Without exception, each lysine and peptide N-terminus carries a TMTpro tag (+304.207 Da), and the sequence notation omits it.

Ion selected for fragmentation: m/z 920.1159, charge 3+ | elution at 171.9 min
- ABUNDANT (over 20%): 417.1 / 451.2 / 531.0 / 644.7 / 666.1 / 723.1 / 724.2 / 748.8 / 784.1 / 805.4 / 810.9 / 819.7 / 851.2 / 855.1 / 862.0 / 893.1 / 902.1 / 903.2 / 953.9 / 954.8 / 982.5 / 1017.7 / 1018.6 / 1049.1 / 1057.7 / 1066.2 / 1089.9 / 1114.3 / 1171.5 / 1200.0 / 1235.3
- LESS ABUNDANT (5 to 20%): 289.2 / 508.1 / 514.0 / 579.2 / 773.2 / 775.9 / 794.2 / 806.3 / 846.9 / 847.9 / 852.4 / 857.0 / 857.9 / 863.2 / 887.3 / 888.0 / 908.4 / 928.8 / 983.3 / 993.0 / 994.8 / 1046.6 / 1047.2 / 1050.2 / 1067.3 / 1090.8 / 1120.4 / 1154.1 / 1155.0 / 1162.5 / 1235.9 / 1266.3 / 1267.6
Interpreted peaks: y4 (417.1), y5 (531.0), y7 (773.2), y8 (902.1), y9 (1049.1), y10 (1120.4), b7 (1066.2), b9 (1266.3), b11 2+ (748.8), b12 2+ (784.1), b13 2+ (819.7), b14 2+ (855.1), b15 2+ (928.8), b16 2+ (993.0), b17 2+ (1057.7), b18 2+ (1114.3), b21 2+ (1235.3), y5-NH3 (514.0), y8 M+1 (903.2), y9 M+1 (1050.2), b7 M+1 (1067.3)
Interpretation: SEGNNLFSIDNAAAFEELNGANR selected as M+1
Probability: 0.75
Next best: SEGNNLFSIDN(deam)AAAFEELNGANR (confidence 0.10); something unlisted (confidence 0.15)
The 1 Da shift has two readings: isotope or deamidation.

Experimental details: The specimen is from Bacillus phage SPO1. Experimental condition: material: phage-infected cell lysate; extract: soluble protein after heat treatment (PISA); multiplexed conditions: buffer control, 3′3′-cGAMP 200 µM, 3′3′-cGG 200 µM; heat gradient 48–58 °C. Digestion protease: trypsin. Instrument and fragmentation method: Orbitrap Eclipse, CID. Low-resolution MS/MS; allow 0.5 m/z on fragment masses.